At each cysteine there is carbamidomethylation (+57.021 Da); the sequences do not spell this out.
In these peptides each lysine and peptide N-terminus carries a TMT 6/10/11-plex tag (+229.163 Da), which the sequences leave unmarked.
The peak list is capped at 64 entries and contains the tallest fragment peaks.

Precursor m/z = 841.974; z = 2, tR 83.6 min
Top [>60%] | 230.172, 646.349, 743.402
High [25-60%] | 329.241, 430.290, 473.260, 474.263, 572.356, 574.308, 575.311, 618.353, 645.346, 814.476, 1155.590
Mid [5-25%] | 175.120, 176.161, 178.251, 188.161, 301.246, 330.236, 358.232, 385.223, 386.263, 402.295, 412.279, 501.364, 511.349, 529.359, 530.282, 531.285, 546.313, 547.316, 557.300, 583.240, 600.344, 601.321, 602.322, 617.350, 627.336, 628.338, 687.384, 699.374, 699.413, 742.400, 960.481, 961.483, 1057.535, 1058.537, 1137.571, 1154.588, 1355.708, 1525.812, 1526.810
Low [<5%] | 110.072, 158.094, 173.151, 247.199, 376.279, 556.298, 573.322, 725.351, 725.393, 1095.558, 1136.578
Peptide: VTVPPGSEDGLNLR
Estimated confidence: very strong
Share of listed intensity explained: 31% | Protein's organism: Desulfitobacterium hafniense | Precursor neutral mass: 1681.933 Da
Fragment matches: 175.120 y1, 572.356 y5, 687.384 y6, 960.481 y9, 1057.535 y10, 1154.588 y11, 627.336 y12^2, 329.241 b1, 430.290 b2, 529.359 b3, 158.094 y1-NH3, 385.223 y3-NH3, 1136.578 y11-H2O, 1137.571 y11-NH3, 412.279 b2-H2O, 511.349 b3-H2O, 301.246 a1, 402.295 a2, 501.364 a3, 583.240 int. PPGSED, 230.172 cleaved tag, 961.483 y9 iso1

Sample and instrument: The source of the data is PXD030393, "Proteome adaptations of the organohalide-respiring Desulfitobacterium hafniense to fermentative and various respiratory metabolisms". Species sampled: Desulfitobacterium hafniense DCB-2. Conditions of this sample: strain: DCB-2; material: cells; extract: OFF-Gel peptide fraction; fraction: 01. enzyme=trypsin. Instrument: Orbitrap Fusion Lumos, HCD.